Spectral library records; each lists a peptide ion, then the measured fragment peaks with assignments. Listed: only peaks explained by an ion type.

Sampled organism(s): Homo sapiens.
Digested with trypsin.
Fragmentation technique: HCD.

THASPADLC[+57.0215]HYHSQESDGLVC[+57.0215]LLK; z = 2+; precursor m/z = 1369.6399
<p m="239.113" h="32"/> b2, <p m="310.151" h="31"/> b3, <p m="397.183" h="25"/> b4, <p m="533.310" h="55"/> y4, <p m="632.375" h="25"/> y5, <p m="680.298" h="42"/> b7, <p m="802.486" h="100"/> y7, <p m="1004.548" h="13"/> y9, <p m="1103.479" h="23"/> b20++, <p m="1171.547" h="31"/> y20++
<p m="1183.495" h="29"/> b21++, <p m="1215.079" h="13"/> y21++, <p m="1240.055" h="25"/> b22++, <p m="1250.580" h="35"/> y22++, <p m="1253.533" h="28"/> b11, <p m="1261.630" h="13"/> y11, <p m="1296.575" h="14"/> b23++, <p m="1348.666" h="34"/> y12, <p m="1360.641" h="46"/> parent-H2O++, <p m="1390.589" h="23"/> b12
<p m="1485.744" h="31"/> y13, <p m="1936.768" h="50"/> b17, <p m="1945.913" h="13"/> y16, <p m="2058.950" h="32"/> y17
Certainty: 99%

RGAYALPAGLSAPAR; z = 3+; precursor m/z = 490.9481
<p m="136.077" h="6"/> immonium Y, <p m="141.103" h="12"/> int PA-CO, <p m="169.098" h="16"/> int PA, <p m="175.120" h="10"/> y1, <p m="226.119" h="18"/> int PAG, <p m="316.683" h="4"/> b6++, <p m="326.183" h="12"/> y3-NH3, <p m="339.206" h="3"/> int LPAG, <p m="343.210" h="19"/> y3, <p m="365.208" h="4"/> b7++
<p m="414.248" h="17"/> y4, <p m="420.242" h="19"/> y9++, <p m="448.230" h="8"/> b4, <p m="501.281" h="72"/> y5, <p m="519.271" h="49"/> b5, <p m="604.360" h="38"/> a6, <p m="614.368" h="12"/> y6, <p m="632.354" h="100"/> b6, <p m="671.388" h="54"/> y7, <p m="742.425" h="32"/> y8
<p m="772.451" h="5"/> a8, <p m="800.451" h="4"/> b8, <p m="829.468" h="4"/> a9, <p m="839.478" h="30"/> y9, <p m="857.468" h="34"/> b9
Certainty: 99%

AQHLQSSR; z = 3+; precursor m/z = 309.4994
<p m="110.072" h="69"/> immonium H, <p m="158.093" h="11"/> y1-NH3, <p m="175.120" h="60"/> y1, <p m="251.152" h="12"/> int HL, <p m="262.153" h="20"/> y2, <p m="303.824" h="13"/> parent-NH3+++, <p m="337.162" h="26"/> b3, <p m="349.184" h="100"/> y3, <p m="355.684" h="14"/> y6-NH3++, <p m="364.198" h="26"/> y6++
<p m="419.223" h="63"/> y7-H2O++, <p m="460.218" h="62"/> y4-NH3, <p m="477.243" h="77"/> y4, <p m="590.327" h="73"/> y5
Certainty: 99%

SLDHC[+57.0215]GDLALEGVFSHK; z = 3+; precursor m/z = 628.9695
<p m="130.086" h="27"/> y1-NH3, <p m="147.113" h="43"/> y1, <p m="284.172" h="21"/> y2, <p m="371.203" h="17"/> y3, <p m="393.201" h="16"/> y7-H2O++, <p m="500.261" h="14"/> y4-H2O, <p m="518.276" h="40"/> y4, <p m="674.363" h="77"/> y6, <p m="803.404" h="56"/> y7, <p m="898.367" h="43"/> b8
<p m="916.490" h="28"/> y8, <p m="969.409" h="100"/> b9, <p m="1082.497" h="15"/> b10
Certainty: 99%